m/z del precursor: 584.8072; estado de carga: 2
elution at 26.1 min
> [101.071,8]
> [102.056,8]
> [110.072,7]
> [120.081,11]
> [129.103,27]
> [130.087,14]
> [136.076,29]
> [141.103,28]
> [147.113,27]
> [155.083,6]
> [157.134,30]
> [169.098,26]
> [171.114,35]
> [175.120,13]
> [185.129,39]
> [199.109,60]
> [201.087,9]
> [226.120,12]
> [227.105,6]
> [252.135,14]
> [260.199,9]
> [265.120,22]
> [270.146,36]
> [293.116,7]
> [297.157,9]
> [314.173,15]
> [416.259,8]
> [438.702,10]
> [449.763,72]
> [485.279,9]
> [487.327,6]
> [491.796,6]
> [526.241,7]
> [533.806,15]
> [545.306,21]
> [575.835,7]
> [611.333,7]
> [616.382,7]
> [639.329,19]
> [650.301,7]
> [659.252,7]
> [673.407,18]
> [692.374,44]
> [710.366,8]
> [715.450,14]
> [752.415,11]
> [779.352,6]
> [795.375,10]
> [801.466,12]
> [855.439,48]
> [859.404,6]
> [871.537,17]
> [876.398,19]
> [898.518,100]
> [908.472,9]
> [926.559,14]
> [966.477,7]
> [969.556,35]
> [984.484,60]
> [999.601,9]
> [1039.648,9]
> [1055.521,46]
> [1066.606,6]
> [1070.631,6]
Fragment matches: 175.120 is y1; 416.259 is y3; 545.306 is y4; 692.374 is y5; 855.439 is y6; 984.484 is y7; 1055.521 is y8; 185.129 is b2; 314.173 is b3; 966.477 is y7-H2O; 157.134 is a2; 101.071 is immonium Q; 102.056 is immonium E; 120.081 is immonium F; 136.076 is immonium Y
Peptide candidates: {"IAEYFEQLR": "secure, 99%"}
PTMs: none
Error: +6.3 ppm
Matched intensity: 31%
Backbone bonds with an ion: 7 of 8
Neutral mass: 1167.600 Da
Order not shown by the fragments: Q7-L8
Another precursor seems to contribute: TPAPQWNLIK (2+, m/z 584.34): 147.113 is y1; 199.109 is b2; 260.199 is y2; 270.146 is b3; 487.327 is y4; 673.407 is y5; 801.466 is y6; 898.518 is y7; 908.472 is b8; 969.556 is y8; 1066.606 is y9

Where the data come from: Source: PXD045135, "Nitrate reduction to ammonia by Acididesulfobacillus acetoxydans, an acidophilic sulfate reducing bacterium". In terms of species, the sample is from Acididesulfobacillus acetoxydans. Digestion enzyme: trypsin. The measurements used Orbitrap Exploris 480 as the mass spectrometer and HCD for fragmentation.